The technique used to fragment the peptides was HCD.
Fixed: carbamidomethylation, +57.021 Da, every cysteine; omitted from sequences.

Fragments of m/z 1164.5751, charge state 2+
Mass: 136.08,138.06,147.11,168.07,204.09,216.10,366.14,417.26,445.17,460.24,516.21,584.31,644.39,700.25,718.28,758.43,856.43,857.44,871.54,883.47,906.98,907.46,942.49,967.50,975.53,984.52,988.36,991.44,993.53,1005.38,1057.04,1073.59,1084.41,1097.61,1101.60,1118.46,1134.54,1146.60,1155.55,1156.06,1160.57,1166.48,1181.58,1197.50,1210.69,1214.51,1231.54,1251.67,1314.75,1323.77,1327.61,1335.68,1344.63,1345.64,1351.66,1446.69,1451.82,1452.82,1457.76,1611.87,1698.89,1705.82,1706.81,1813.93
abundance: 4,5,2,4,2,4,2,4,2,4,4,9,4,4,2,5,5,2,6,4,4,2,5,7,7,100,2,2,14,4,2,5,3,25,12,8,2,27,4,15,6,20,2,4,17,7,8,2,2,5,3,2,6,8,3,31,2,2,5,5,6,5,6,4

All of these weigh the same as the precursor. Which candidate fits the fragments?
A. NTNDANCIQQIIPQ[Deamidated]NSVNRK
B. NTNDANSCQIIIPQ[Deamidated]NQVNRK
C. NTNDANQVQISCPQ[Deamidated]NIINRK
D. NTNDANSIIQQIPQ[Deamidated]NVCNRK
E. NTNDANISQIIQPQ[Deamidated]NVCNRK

Answer: B
The counts of b and y ions that match are 9 for A, 21 for B, 9 for C, 10 for D and 9 for E.

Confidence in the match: high, 85%
Runners-up: NTNDANSCQIIIPQN[Deamidated]QVNRK (very low, 10%)
Peak identities, taking the likeliest candidate: y1 (147.11), b2 (216.10), y3 (417.26), b4 (445.17), b5 (516.21), y5 (644.39), b7-NH3 (700.25), y6 (758.43), y15++ (906.98), y16++ (942.49), y8-NH3 (967.50), y8 (984.52), b9-NH3 (988.36), b9 (1005.38), y18++ (1057.04), y9 (1097.61), b10 (1118.46), precursor-NH3++ (1156.06), y10 (1210.69), b11-NH3 (1214.51), b11 (1231.54), y11 (1323.77), b12-NH3 (1327.61), b12 (1344.63), b12 isotope (1345.64), y12 (1451.82), y12 isotope (1452.82), y13 (1611.87), y14 (1698.89)